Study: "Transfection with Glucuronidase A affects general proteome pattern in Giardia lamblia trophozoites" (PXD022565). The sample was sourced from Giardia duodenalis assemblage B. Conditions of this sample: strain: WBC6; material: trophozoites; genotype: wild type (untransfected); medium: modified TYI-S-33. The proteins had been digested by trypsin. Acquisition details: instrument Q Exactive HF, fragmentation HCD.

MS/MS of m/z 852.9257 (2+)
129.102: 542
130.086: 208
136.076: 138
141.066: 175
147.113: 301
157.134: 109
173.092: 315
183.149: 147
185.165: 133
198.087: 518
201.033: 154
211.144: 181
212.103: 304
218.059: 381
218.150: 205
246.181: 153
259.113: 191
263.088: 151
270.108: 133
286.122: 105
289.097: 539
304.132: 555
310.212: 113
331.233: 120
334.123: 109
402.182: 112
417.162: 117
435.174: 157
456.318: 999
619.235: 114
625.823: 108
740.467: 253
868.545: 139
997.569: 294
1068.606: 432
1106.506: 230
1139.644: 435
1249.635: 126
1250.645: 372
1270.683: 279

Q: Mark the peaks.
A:
- y1 +K, 147.113
- y2 +V, 246.181
- y4 +PL, 456.318
- y7 +GNL, 740.467
- y9 +EQ, 997.569
- y10 +A, 1068.606
- y11 +A, 1139.644
- y12 +M, 1270.683
- b2 +TA, 173.092
- b3 +M, 304.132
- b4 +M, 435.174
- y1-H2O, 129.102
- y1-NH3, 130.086
- b3-H2O, 286.122
- b4-H2O, 417.162
- b6-H2O, 619.235
- internal LP-CO, 183.149
- internal LP, 211.144
- internal MM, 263.088
- internal PLV, 310.212
- internal AMM, 334.123

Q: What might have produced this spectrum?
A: TAMMMAAEQGNLPLVK, probability 99%

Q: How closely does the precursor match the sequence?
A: The expected m/z is 852.9277, making the error -2.4 ppm.